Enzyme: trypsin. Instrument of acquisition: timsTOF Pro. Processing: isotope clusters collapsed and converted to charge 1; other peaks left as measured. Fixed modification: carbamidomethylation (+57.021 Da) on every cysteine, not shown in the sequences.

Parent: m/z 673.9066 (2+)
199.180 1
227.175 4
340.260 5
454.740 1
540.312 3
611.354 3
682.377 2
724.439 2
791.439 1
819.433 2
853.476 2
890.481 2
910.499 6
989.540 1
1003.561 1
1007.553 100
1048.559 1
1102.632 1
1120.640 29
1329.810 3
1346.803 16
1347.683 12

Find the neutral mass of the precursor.
In daltons, 1345.799, from (m/z − 1.00728) × 2.

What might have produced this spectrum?
  LLLPGELAK(+86.04)HAV [0.90]

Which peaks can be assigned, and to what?
1007.553: y9
1120.640: y10
1346.803: p
910.499: y8
340.260: b3
227.175: b2
540.312: y4
611.354: y5
724.439: y6
682.377: int PGELAK(+86.04)
853.476: y7
1102.632: y10-18
989.540: y9-18
199.180: a2

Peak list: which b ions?
b2 and b3.

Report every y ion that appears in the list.
y4, y5, y6, y7, y8, y9 and y10.

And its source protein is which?
H2B.U histone 2 (H2bu2, Q9D2U9), residues 101 to 112; it is shared, with other genes numbering 14.

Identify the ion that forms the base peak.
The signal at m/z 1007.553 corresponds to y9, namely the last 9 residues (PGELAKHAV), charge 1+.